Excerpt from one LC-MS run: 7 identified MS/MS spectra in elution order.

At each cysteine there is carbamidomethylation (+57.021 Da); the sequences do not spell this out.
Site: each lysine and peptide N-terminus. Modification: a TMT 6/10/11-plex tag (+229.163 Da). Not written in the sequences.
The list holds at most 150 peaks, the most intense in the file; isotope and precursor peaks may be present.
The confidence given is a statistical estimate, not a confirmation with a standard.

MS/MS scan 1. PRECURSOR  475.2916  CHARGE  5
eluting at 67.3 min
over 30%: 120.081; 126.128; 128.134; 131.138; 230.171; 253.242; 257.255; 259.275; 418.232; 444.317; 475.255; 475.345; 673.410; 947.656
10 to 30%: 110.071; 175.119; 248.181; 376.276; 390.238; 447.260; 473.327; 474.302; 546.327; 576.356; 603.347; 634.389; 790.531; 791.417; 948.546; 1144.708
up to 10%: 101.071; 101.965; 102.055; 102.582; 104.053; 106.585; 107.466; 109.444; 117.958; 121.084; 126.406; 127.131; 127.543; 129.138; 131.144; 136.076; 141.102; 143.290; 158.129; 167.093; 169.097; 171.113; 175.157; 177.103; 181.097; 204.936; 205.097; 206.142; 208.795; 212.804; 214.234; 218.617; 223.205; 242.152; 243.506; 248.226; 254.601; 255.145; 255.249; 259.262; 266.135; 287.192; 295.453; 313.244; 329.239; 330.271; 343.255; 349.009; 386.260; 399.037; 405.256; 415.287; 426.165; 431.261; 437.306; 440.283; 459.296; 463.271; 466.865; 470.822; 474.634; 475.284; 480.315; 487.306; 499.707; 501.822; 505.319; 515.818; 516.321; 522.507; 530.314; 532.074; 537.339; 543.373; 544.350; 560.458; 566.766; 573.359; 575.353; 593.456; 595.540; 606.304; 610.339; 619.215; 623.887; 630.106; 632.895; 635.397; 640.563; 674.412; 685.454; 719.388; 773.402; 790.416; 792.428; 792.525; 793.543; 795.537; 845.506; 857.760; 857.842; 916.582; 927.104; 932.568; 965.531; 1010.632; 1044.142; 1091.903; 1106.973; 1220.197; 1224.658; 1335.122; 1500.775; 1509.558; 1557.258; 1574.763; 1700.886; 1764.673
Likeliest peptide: KIESNPTAAGDKPK
Probability correct: 90%
Mass error: -1.3 ppm
Assignments: 102.06 Imm-E, 126.13 tag reporter, 127.13 tag reporter, 128.13 tag reporter, 129.14 tag reporter, 131.14 tag reporter, 131.14 tag reporter, 230.17 tag ion, 376.28 y1, 473.33 y2, 501.82 y5^2, 515.82 b5^2, 537.34 y6^2, 916.58 b4, 1144.71 y7

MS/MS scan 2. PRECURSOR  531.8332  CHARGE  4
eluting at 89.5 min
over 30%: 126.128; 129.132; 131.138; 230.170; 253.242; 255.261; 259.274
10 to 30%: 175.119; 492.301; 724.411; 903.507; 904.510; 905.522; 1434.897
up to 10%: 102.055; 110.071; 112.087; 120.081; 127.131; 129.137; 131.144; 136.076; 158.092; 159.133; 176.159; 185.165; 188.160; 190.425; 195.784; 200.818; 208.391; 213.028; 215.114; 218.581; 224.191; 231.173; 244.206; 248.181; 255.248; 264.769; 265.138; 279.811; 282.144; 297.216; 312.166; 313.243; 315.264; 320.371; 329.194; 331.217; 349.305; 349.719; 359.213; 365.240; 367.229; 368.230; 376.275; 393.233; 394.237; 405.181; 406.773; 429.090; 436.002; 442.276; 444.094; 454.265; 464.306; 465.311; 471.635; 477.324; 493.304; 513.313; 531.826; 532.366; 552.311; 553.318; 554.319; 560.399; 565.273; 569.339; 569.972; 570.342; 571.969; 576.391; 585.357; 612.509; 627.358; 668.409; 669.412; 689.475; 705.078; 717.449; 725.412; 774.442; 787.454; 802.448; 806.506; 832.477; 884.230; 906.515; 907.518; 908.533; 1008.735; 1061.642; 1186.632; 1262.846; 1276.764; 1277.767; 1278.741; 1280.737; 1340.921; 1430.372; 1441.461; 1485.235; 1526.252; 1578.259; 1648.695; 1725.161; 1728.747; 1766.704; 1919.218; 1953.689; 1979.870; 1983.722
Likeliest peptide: EKIDKVPNALPGR
Probability correct: 90%
Mass error: +0.1 ppm
Assignments: 102.06 Imm-E, 112.09 Imm-R-17, 126.13 tag reporter, 127.13 tag reporter, 129.13 tag reporter, 129.14 tag reporter, 131.14 tag reporter, 131.14 tag reporter, 158.09 y1-17, 175.12 y1, 215.11 y2-17, 230.17 tag ion, 231.17 tag ion M+1, 312.17 y3-17, 329.19 y3, 331.22 a1, 359.21 b1, 442.28 y4, 513.31 y5, 627.36 y6, 724.41 y7, 725.41 y7 M+1, 806.51 b8^2, 1278.74 y10-17

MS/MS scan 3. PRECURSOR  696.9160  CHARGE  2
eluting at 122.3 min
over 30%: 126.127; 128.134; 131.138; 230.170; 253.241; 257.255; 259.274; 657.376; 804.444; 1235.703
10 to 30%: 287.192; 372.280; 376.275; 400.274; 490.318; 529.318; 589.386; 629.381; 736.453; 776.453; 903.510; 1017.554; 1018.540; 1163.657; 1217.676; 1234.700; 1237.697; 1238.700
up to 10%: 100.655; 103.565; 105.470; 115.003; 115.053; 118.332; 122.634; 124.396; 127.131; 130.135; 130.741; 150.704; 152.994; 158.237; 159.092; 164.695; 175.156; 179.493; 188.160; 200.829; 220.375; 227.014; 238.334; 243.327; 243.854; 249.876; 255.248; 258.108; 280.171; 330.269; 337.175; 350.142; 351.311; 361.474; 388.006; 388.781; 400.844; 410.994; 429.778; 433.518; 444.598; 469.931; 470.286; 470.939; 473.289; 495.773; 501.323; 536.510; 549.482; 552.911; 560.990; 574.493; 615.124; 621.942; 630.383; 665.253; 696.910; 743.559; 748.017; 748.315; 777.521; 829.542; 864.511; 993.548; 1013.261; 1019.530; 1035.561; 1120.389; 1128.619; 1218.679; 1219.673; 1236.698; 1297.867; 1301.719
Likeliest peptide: GLEQFVNK
Probability correct: 99%
Mass error: -0.3 ppm
Assignments: 126.13 tag reporter, 127.13 tag reporter, 128.13 tag reporter, 130.14 tag reporter, 131.14 tag reporter, 230.17 tag ion, 287.19 b1, 372.28 a2, 376.28 y1, 400.27 b2, 473.29 y2-17, 490.32 y2, 501.32 a3, 529.32 b3, 589.39 y3, 629.38 a4, 630.38 a4 M+1, 657.38 b4, 696.91 p^2, 736.45 y4, 776.45 a5, 804.44 b5, 864.51 y5, 903.51 b6, 993.55 y6, 1017.55 b7

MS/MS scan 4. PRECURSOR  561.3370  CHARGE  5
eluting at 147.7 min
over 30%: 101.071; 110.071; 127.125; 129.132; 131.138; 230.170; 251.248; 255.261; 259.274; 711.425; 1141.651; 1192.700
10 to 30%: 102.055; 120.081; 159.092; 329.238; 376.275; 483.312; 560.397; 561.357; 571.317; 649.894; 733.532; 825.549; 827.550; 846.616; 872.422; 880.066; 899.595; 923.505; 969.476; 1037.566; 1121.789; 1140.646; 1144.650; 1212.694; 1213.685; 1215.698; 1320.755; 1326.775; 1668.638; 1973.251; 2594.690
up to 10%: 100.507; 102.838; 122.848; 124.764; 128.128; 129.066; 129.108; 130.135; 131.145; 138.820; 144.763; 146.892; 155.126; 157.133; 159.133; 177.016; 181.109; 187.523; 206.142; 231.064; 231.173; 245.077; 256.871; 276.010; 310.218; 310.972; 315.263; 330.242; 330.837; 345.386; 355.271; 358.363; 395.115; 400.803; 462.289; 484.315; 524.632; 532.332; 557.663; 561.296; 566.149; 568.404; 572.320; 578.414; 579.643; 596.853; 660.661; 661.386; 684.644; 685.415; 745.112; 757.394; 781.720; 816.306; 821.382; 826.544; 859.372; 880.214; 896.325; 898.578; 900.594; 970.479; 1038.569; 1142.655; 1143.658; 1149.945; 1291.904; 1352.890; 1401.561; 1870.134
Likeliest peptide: KESFLEQIADEAHLKK
Probability correct: 99%
Mass error: +0.8 ppm
Assignments: 101.07 Imm-Q, 102.06 Imm-E, 110.07 Imm-H, 120.08 Imm-F, 127.13 tag reporter, 128.13 tag reporter, 129.13 tag reporter, 130.14 tag reporter, 131.14 tag reporter, 131.15 tag reporter, 230.17 tag ion, 231.17 tag ion M+1, 376.28 y1, 532.33 b5^2, 596.85 b6^2, 649.89 y7^2, 685.42 y8^2, 733.53 y2, 846.62 y3, 1192.70 b6, 1320.76 b7

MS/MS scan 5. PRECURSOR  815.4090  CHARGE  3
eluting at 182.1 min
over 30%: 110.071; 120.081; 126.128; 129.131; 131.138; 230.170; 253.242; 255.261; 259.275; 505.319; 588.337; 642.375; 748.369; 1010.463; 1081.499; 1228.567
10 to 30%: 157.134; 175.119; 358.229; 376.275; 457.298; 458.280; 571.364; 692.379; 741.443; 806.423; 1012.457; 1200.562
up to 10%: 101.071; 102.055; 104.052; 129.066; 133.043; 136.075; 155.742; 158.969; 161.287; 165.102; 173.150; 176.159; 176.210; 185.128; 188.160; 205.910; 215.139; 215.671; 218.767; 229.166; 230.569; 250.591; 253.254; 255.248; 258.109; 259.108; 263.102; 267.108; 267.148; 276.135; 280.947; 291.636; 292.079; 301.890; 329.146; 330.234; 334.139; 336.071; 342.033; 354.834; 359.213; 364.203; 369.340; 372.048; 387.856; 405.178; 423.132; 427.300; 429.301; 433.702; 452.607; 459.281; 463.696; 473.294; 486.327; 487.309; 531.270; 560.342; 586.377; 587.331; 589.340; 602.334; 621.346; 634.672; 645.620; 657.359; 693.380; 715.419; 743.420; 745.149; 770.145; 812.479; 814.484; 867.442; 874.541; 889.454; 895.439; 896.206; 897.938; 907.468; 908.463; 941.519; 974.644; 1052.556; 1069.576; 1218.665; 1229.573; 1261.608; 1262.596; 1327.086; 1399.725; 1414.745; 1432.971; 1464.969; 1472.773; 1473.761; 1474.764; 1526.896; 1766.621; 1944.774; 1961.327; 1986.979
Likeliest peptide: QVMCFDAFFQEAVHEK
Probability correct: 99%
Mass error: -0.8 ppm
Assignments: 101.07 Imm-Q, 102.06 Imm-E, 104.05 Imm-M, 110.07 Imm-H, 120.08 Imm-F, 126.13 tag reporter, 129.13 tag reporter, 131.14 tag reporter, 133.04 Imm-C(cam), 230.17 tag ion, 258.11 int QE, 263.10 int FD, 267.11 int HE, 276.14 int FQ, 292.08 int MC, 329.15 int QEA, 330.23 a1, 334.14 int FDA, 358.23 b1, 376.28 y1, 405.18 int FQE, 423.13 int CFD, 429.30 a2, 457.30 b2, 487.31 y2-18, 505.32 y2, 560.34 a3, 588.34 b3, 589.34 b3 M+1, 642.38 y3, 741.44 y4, 748.37 b4, 812.48 y5, 867.44 a5, 895.44 b5, 941.52 y6, 1010.46 b6, 1052.56 y7-17, 1069.58 y7, 1081.50 b7, 1228.57 b8, 1229.57 b8 M+1

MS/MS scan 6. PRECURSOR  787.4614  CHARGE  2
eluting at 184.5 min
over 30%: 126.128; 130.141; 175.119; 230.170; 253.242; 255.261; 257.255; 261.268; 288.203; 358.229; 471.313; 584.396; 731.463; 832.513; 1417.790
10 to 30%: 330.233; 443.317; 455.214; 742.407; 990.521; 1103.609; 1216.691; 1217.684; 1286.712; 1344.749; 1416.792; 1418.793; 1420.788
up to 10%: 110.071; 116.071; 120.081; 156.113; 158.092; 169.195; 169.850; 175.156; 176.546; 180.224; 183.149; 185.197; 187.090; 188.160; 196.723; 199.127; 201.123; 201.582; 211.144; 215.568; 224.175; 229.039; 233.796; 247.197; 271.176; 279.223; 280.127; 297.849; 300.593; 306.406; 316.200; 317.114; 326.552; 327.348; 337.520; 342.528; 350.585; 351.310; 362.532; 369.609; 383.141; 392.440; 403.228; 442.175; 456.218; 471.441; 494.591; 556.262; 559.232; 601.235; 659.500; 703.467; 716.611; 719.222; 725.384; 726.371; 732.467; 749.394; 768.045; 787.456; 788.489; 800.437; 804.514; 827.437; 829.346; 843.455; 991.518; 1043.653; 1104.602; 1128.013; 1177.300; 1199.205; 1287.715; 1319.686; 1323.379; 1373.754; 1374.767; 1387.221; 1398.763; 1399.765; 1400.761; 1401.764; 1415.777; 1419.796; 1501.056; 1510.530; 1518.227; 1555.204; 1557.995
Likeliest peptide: QLLFTPLEDLR
Probability correct: 99%
Mass error: +0.3 ppm
Assignments: 120.08 Imm-F, 126.13 tag reporter, 130.14 tag reporter, 158.09 y1-17, 175.12 y1, 183.15 int PL-28, 211.14 int PL, 230.17 tag ion, 271.18 y2-17, 288.20 y2, 330.23 a1, 358.23 b1, 403.23 y3, 443.32 a2, 455.21 int PLED, 456.22 int PLED M+1, 471.31 b2, 584.40 b3, 703.47 a4, 725.38 y6-17, 731.46 b4, 732.47 b4 M+1, 742.41 y6, 787.46 p^2, 804.51 a5, 832.51 b5, 843.46 y7, 990.52 y8, 991.52 y8 M+1, 1103.61 y9, 1216.69 y10, 1217.68 y10 M+1, 1286.71 b9, 1287.72 b9 M+1

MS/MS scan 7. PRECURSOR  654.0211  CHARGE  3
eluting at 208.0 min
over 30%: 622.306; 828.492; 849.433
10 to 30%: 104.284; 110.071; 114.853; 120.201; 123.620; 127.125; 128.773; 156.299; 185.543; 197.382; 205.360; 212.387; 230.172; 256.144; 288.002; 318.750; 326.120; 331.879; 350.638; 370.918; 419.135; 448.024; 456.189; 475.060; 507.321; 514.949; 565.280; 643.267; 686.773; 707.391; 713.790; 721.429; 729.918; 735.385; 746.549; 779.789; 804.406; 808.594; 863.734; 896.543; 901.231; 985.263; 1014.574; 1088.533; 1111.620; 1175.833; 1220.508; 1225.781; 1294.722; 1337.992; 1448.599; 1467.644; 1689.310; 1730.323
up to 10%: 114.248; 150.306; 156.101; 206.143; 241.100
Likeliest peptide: YGDGLNPWGDIIAIAR
Probability correct: 90%
Mass error: -0.1 ppm
Assignments: 127.13 tag reporter, 230.17 tag ion, 456.19 int PWGD, 565.28 b3, 622.31 b4, 707.39 a5, 735.39 b5, 828.49 y8, 849.43 b6, 1014.57 y9, 1111.62 y10

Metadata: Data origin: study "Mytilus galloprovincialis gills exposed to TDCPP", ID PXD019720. Sample origin: Mytilus galloprovincialis. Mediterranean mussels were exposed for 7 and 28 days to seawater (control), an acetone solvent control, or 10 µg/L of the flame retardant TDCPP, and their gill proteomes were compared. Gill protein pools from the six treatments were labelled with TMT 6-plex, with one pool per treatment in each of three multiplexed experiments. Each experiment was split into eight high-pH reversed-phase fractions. The sample: run type: fraction series; material: gills; mixed conditions: control, solvent control (acetone) and TDCPP 10 µg/L at 7 and 28 days; extract: high pH reversed-phase peptide fraction; fraction: fraction 6. The peptides result from digestion with trypsin. The data come from LTQ Orbitrap Elite.